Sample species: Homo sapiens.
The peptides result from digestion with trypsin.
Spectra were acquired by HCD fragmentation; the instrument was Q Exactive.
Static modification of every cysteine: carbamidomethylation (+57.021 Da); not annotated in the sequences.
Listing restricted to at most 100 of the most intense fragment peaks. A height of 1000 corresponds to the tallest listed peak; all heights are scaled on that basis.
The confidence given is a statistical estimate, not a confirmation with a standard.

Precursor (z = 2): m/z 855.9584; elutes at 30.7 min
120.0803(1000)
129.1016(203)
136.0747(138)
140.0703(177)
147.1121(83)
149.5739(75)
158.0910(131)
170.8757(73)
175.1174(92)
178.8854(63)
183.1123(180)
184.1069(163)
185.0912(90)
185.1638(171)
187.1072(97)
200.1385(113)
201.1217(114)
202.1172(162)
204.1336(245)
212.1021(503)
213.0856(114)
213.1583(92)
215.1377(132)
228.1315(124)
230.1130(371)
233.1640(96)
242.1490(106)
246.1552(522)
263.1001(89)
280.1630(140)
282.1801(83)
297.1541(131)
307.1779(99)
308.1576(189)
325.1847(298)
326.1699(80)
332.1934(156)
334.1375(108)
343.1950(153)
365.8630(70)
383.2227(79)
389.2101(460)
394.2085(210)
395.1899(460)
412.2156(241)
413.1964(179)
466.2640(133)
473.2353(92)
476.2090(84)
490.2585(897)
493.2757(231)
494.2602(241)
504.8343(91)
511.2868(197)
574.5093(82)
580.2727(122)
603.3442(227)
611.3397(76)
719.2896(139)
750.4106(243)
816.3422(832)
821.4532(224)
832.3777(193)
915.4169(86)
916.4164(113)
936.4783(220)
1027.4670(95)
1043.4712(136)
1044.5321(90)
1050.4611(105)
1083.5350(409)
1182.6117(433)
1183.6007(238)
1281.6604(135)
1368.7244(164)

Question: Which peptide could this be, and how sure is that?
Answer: QTLSVVFDAFITGQGK (confidence 99%)

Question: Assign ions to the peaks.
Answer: y1 +K at 147.11, y2 +G at 204.13, y3 +Q at 332.19, y4 +G at 389.21, y5 +T at 490.26, y6 +I at 603.34, y7 +F at 750.41, y8 +A at 821.45, y9 +D at 936.48, y10 +F at 1083.54, y11 +V at 1182.61, y12 +V at 1281.66, y13 +S at 1368.72, b2 +QT at 230.11, b3 +L at 343.20, y1-H2O at 129.10, y2-NH3 at 187.11, y5-NH3 at 473.24, b2-H2O at 212.10, b2-NH3 at 213.09, b3-H2O at 325.18, b3-NH3 at 326.17, b4-H2O at 412.22, b4-NH3 at 413.20, b5-H2O at 511.29, b6-NH3 at 611.34, a2 at 202.12, internal LS-H2O at 183.11, internal LS at 201.12, internal TL at 215.14, internal FD at 263.10, internal FDA at 334.14, immonium F at 120.08

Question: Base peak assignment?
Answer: m/z 120.0803 corresponds to immonium F, i.e. the immonium ion of phenylalanine.

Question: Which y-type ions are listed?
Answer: y1, y2, y3, y4, y5, y6, y7, y8, y9, y10, y11, y12 and y13.

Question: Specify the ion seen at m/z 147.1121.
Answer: At m/z 147.1121: y1, corresponding to the last residue (K), charge 1+.